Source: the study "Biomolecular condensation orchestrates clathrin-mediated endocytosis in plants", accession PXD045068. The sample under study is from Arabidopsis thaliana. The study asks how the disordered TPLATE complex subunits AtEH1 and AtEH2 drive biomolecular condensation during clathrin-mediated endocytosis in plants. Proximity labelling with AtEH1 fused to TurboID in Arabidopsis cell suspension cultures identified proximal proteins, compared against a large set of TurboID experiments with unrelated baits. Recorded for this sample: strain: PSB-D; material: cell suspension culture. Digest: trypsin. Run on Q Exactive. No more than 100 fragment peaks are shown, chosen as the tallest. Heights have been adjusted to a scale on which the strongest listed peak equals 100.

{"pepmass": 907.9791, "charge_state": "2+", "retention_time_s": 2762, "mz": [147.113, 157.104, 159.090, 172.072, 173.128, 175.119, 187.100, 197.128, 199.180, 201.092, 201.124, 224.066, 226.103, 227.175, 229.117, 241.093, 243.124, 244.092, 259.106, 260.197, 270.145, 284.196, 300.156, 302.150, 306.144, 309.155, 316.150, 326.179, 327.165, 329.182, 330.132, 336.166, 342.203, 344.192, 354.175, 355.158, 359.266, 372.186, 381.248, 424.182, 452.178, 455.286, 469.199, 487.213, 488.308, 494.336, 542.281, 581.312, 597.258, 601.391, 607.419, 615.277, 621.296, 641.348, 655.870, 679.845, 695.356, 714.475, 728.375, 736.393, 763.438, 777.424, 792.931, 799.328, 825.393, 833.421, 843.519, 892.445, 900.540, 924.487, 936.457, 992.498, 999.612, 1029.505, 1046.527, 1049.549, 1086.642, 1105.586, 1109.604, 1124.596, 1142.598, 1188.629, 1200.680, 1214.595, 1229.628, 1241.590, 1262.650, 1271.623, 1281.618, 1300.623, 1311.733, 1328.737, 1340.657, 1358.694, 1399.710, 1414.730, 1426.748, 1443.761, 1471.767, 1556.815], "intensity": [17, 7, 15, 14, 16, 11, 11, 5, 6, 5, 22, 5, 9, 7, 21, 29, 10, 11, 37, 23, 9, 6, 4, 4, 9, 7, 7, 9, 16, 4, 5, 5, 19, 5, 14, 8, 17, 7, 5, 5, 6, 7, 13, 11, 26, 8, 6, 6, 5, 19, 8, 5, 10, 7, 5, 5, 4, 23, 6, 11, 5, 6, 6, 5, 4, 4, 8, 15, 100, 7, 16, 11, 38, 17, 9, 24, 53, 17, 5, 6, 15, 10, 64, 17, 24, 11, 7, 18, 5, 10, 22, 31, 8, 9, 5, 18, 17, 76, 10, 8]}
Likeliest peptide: GNSLDQNSVGELLEVLK
Estimated confidence: 0.99
Bond coverage: 15 of 16 | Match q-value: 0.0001 | Residues the ladder does not order: G1-N2
Fragment matches: 147.113 y1, 260.197 y2, 359.266 y3, 488.308 y4, 601.391 y5, 714.475 y6, 843.519 y7, 900.540 y8, 999.612 y9, 1086.642 y10, 1200.680 y11, 1328.737 y12, 1443.761 y13, 172.072 b2, 259.106 b3, 372.186 b4, 487.213 b5, 615.277 b6, 655.870 y12-H2O²⁺, 1426.748 y13-NH3, 241.093 b3-H2O, 354.175 b4-H2O, 355.158 b4-NH3, 469.199 b5-H2O, 597.258 b6-H2O, 799.328 b8-NH3, 344.192 a4, 173.128 int. SL-CO, 199.180 int. LL-CO, 201.124 int. SL, 227.175 int. LL, 229.117 int. LD, 244.092 int. DQ, 300.156 int. GEL, 316.150 int. SLD, 342.203 int. LEV, 455.286 int. LLEV